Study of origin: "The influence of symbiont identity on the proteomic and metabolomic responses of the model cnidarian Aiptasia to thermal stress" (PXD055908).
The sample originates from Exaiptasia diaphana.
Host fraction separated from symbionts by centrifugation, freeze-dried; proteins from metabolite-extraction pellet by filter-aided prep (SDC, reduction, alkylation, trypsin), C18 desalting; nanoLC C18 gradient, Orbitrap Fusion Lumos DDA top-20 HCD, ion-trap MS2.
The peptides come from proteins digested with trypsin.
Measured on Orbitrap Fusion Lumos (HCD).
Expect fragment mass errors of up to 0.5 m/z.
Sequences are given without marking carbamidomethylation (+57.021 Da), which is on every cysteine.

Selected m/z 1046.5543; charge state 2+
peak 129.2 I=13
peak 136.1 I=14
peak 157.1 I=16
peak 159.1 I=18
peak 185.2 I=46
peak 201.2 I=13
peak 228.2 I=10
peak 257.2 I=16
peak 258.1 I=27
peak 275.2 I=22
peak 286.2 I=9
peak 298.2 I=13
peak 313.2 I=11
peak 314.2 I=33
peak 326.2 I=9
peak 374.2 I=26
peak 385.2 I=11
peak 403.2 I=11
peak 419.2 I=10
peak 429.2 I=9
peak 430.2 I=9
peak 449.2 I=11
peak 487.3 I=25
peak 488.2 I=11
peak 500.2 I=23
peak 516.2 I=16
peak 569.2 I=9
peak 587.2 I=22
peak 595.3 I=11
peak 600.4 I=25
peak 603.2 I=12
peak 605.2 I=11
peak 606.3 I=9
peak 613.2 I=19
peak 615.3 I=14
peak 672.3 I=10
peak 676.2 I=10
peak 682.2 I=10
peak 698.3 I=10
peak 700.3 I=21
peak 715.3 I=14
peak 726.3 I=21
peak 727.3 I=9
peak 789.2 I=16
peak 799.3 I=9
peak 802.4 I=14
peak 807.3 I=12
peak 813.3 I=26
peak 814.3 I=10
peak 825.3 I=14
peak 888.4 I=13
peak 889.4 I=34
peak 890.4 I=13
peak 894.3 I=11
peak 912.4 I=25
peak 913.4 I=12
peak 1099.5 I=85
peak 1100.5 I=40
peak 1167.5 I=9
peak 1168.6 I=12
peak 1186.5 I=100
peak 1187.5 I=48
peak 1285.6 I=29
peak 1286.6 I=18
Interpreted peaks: 275.2 is y2+ +QK, 374.2 is y3+ +V, 487.3 is y4+ +L, 600.4 is y5+ +L, 715.3 is y6+ +D, 802.4 is y7+ +S, 889.4 is y8+ +S, 1099.5 is y10+ +PI, 1186.5 is y11+ +S, 1285.6 is y12+ +V, 185.2 is b2+ +LA, 314.2 is b3+ +E, 807.3 is b7+, 257.2 is y2-H2O+, 258.1 is y2-NH3+, 698.3 is y6-NH3+, 516.2 is b5-H2O+, 603.2 is b6-H2O+, 789.2 is b7-H2O+, 888.4 is b8-H2O+, 157.1 is a2+, 286.2 is a3+, 449.2 is a4+, 136.1 is immonium Y, 159.1 is immonium W, 488.2 is y4+ iso1, 890.4 is y8+ iso1, 1100.5 is y10+ iso1, 1187.5 is y11+ iso1, 1286.6 is y12+ iso1
First choice: LAEYGSWVSPISSDLLVQK [99%]
Mods: none
Molecular formula: C96H150N22O30
Mass error: +2.5 ppm
Source protein: Uncharacterized protein (A0A913XT98)
Protein positions: 5-23
Protein's organism: Exaiptasia diaphana
Precursor neutral mass: 2091.094 Da